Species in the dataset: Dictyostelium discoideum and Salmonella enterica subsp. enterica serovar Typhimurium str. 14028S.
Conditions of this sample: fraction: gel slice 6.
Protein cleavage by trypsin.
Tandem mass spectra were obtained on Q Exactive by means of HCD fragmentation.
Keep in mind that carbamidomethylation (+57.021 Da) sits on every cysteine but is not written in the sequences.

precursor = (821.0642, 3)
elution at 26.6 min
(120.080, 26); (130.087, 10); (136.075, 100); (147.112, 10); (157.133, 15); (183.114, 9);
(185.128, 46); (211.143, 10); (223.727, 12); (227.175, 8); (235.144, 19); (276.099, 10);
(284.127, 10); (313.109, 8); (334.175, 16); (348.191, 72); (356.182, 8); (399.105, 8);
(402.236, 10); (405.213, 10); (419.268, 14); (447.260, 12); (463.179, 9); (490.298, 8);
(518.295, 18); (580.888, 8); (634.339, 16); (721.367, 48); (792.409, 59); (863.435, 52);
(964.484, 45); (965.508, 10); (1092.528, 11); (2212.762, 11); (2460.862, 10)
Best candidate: LAYVALDFEAEM(ox)QTAASSSALEK
ID confidence: 90%
Mods: oxidation on M12 | Chemical formula: C107H169N25O39S | Calculated mass: 2460.1730 Da | Matched intensity: 78% | Bonds covered: 10 of 22 | Precursor neutral mass: 2460.171 Da
Peak annotations:
120.080	imm(F)
130.087	y1-NH3
136.075	imm(Y)
147.112	y1
157.133	a2
185.128	b2
276.099	int. M(ox)Q
334.175	int. AYV
348.191	b3
405.213	int. AYVA
447.260	b4
463.179	int. DFEA
490.298	a5
518.295	b5
634.339	y6
721.367	y7
792.409	y8
863.435	y9
964.484	y10